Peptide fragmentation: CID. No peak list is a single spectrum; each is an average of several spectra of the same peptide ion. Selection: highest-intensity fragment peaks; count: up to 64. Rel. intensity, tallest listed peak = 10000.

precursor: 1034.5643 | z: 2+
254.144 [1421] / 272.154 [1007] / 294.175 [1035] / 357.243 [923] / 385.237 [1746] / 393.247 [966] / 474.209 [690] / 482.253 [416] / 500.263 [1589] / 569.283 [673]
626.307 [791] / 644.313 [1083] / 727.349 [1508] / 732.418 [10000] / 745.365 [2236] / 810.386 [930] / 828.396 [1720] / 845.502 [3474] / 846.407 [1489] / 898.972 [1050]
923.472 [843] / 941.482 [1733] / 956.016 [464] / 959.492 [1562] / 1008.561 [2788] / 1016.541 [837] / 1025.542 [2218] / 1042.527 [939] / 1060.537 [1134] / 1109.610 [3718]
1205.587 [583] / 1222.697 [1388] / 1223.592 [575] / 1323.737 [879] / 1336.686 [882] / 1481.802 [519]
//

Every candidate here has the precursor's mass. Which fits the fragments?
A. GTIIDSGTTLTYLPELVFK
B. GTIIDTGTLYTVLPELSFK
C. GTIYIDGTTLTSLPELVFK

Answer: A (GTIIDSGTTLTYLPELVFK). Ion types: b and y; matched: 20 for A, 5 for B and 8 for C.

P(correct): 99%
Fragment assignments:
  254.14 b3-H2O
  272.15 b3
  294.18 y2
  357.24 a4
  385.24 b4
  393.25 y3
  482.25 b5-H2O
  500.26 b5
  569.28 b6-H2O
  626.31 b7-H2O
  644.31 b7
  727.35 b8-H2O
  732.42 y6
  745.37 b8
  828.40 b9-H2O
  845.50 y7
  846.41 b9
  898.97 y16++
  941.48 b10-H2O
  959.49 b10
  1008.56 y8
  1025.54 p-H2O++
  1042.53 b11-H2O
  1060.54 b11
  1109.61 y9
  1205.59 b12-H2O
  1222.70 y10
  1223.59 b12
  1323.74 y11
  1336.69 b13
  1481.80 y13